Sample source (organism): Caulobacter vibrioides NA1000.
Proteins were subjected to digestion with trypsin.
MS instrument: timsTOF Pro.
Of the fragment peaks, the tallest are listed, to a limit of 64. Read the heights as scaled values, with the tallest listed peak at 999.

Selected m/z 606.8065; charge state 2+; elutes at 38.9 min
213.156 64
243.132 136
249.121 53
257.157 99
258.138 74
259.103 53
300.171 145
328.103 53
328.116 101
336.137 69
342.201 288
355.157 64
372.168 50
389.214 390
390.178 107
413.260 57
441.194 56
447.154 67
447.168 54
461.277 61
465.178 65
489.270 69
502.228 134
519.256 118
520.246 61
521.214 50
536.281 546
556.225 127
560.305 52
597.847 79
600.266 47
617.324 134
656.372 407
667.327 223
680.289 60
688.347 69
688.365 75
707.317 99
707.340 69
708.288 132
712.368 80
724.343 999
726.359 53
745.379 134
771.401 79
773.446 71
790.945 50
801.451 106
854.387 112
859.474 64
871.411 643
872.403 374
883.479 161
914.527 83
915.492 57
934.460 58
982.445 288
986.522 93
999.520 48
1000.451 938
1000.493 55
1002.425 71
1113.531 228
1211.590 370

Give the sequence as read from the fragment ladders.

The precursor's neutral mass is 1211.598 Da, given m/z 606.8065 and charge 2+.

Reading the y ions from the C-terminus, with water plus a proton (19.018) as the start:
y? 389.214: +370.196 = unidentified residues
y? 536.281: +147.067 = F
y? 667.327: +131.046 = M
y? 724.343: +57.016 = G
y? 871.411: +147.068 = F
y? 1000.451: +129.040 = E
y? 1113.531: +113.080 = L/I
Beyond the last y ion, up to the whole peptide (MH+): 99.07 = V

b series (read from the N-terminus; start 1.007, a proton):
b2 213.156: +212.149 = a gap, perhaps L/I + V
b3 342.201: +129.045 = E
b4 489.270: +147.069 = F

Together the steps give VLEFGMF<gap 370.196>, with each open stretch written as its mass. Read L as L or I.

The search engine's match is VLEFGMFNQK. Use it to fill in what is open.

The gap of 370.196 is NQK, calculated 370.196.
Whole peptide: calculated 1211.601 Da, measured 1211.598.

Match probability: 99%
Assignments: 389.214 is y3 | 536.281 is y4 | 667.327 is y5 | 724.343 is y6 | 871.411 is y7 | 1000.451 is y8 | 1113.531 is y9 | 213.156 is b2 | 342.201 is b3 | 489.270 is b4 | 519.256 is y4-NH3 | 707.317 is y6-NH3 | 854.387 is y7-NH3 | 982.445 is y8-H2O | 461.277 is a4 | 243.132 is internal LE | 336.137 is internal FGM | 390.178 is internal FNQ | 465.178 is internal EFGM | 521.214 is internal MFNQ